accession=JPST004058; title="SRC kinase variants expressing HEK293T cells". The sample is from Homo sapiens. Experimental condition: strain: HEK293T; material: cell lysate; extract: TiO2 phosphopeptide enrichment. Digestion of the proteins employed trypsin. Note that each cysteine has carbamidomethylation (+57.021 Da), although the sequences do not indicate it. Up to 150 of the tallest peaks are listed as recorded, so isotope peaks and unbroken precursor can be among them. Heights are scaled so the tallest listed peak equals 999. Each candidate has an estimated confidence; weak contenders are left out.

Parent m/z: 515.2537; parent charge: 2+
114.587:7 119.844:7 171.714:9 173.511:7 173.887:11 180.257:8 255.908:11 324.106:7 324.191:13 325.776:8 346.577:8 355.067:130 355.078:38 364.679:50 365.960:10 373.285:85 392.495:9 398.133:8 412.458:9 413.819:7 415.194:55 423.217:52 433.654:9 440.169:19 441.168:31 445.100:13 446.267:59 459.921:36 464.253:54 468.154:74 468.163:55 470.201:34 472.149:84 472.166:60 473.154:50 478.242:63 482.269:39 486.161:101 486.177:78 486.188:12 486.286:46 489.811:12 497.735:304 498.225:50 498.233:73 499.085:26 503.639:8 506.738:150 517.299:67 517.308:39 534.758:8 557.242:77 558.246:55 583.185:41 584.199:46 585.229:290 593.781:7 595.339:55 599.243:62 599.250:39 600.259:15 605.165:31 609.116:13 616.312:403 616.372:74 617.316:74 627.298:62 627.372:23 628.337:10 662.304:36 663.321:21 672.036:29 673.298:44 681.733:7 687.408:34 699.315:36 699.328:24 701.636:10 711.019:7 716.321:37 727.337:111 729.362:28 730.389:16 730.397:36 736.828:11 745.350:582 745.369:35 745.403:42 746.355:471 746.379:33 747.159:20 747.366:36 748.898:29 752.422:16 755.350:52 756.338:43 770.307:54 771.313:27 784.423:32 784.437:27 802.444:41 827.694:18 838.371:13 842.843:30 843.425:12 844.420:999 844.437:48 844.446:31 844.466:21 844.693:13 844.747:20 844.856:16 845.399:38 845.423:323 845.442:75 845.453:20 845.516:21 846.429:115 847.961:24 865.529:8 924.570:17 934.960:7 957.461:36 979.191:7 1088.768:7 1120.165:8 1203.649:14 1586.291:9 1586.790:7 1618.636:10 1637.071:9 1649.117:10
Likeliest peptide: GQVEY(+79.97)LLK
Confidence: 99%
Modifications: phosphorylation on Y5; Error: -1.5 ppm; Explained intensity: 48%; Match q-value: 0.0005; Residues the ladder does not order: G1-Q2, L7-K8
Peak labels:
- y3, 373.285
- internal-EY(+79.97)L-H2O, 468.154
- internal-Y(+79.97)LL, 470.201
- internal-VEY(+79.97), 472.149
- internal-VEY(+79.97) M+1, 473.154
- internal-EY(+79.97)L, 486.161
- p-NH3²⁺, 506.738
- internal-VEY(+79.97)L, 585.229
- internal-EY(+79.97)LL, 599.243
- y4, 616.312
- y4 M+1, 617.316
- y5-H2O, 727.337
- y5, 745.350
- y5 M+1, 746.355
- b6, 770.307
- b6 M+1, 771.313
- y6, 844.420